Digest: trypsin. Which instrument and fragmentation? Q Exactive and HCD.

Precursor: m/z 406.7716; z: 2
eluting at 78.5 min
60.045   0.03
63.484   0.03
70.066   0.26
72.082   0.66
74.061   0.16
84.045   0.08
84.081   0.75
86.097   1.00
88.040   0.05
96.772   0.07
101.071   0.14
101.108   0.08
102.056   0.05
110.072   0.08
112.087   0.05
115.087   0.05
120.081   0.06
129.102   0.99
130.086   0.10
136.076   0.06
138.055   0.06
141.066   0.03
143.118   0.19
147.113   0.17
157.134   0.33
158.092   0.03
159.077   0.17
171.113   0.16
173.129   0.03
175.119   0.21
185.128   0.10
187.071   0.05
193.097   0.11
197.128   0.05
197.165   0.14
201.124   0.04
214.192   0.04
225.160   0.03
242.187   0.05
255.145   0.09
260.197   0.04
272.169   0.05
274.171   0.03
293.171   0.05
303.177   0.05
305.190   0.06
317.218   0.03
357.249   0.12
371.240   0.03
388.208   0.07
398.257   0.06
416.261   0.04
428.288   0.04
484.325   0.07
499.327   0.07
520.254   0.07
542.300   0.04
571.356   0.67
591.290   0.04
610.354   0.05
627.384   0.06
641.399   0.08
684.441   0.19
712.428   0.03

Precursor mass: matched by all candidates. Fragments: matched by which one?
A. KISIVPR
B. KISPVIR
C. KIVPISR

It's A: KISIVPR. The b and y ion matches total 7 for A, 5 for B and 4 for C.

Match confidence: confident, 99%
Peak identities: y_1 at 175.12, y_2 at 272.17, y_3 at 371.24, y_4 at 484.33, y_5 at 571.36, y_6 at 684.44, b_2 at 242.19, y_1-NH3 at 158.09, y_2-NH3 at 255.15, b_2-NH3 at 225.16, a_1 at 101.11, a_2 at 214.19, parent-NH3++ at 398.26, immonium S at 60.05, immonium P at 70.07, immonium V at 72.08, immonium K-NH3 at 84.08, immonium L/I at 86.10, immonium R-NH3 at 112.09